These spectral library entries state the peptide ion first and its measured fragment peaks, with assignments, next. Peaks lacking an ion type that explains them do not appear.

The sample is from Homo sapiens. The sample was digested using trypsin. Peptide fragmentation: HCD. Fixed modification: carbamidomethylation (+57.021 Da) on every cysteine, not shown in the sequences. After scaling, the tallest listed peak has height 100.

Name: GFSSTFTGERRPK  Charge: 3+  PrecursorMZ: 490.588
102.055 2 immonium E
120.081 55 immonium F
129.102 11 y1-H2O
130.087 3 y1-NH3
147.113 5 y1
177.102 66 a2
205.097 13 b2
249.124 2 TF internal
278.687 3 y4²⁺
292.130 2 b3
484.580 2 parent-H2O³⁺
495.777 6 y8²⁺
537.789 3 y9-NH3²⁺
546.301 13 y9²⁺
556.365 2 y4
580.808 2 y10-H2O²⁺
581.308 3 y10-NH3²⁺
589.818 20 y10²⁺
624.329 11 y11-H2O²⁺
624.823 13 y11-NH3²⁺
633.334 100 y11²⁺
725.409 2 y6-NH3
826.457 2 y7-NH3
How sure: 99%

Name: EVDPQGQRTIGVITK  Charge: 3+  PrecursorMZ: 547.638
101.071 4 immonium Q
102.055 8 a1
129.102 23 y1-H2O
130.086 16 y1-NH3
147.113 26 y1
185.092 6 DP-CO internal
201.123 49 a2
211.107 27 b2-H2O
213.087 4 DP internal
226.118 15 PQ internal
229.117 6 b2
230.149 7 y2-H2O
248.160 31 y2
326.134 12 b3-H2O
361.244 9 y3
433.257 53 y12³⁺
517.336 9 y5
536.826 44 y10²⁺
592.345 12 y11-NH3²⁺
600.856 25 y11²⁺
640.376 6 y12-H2O²⁺
640.871 8 y12-NH3²⁺
649.382 100 y12²⁺
668.348 9 PQGQRT internal
706.896 26 y13²⁺
1072.647 4 y10
How sure: 99%

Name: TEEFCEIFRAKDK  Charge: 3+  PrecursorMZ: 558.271
102.055 13 immonium E
120.081 22 immonium F
129.102 32 y1-H2O
130.086 19 y1-NH3
133.043 10 immonium C(cam)
147.113 33 y1
203.102 100 a2
213.086 9 b2-H2O
231.097 54 b2
262.139 19 y2
290.080 6 CE internal
360.139 6 b3
419.139 7 EFC-H2O internal
437.148 6 EFC internal
503.786 8 y8²⁺
574.793 5 y9-H2O²⁺
575.295 6 y9-H2O²⁺ 13C
583.802 31 y9²⁺
617.374 7 y5
648.816 6 y10-NH3²⁺
657.336 39 y10²⁺
712.852 26 y11-H2O²⁺
721.857 62 y11²⁺
764.442 14 y6
777.374 6 y12-H2O²⁺
777.874 8 y12-H2O²⁺ 13C
786.379 15 y12²⁺
877.523 9 y7
1006.564 10 y8
1166.596 10 y9
How sure: 99%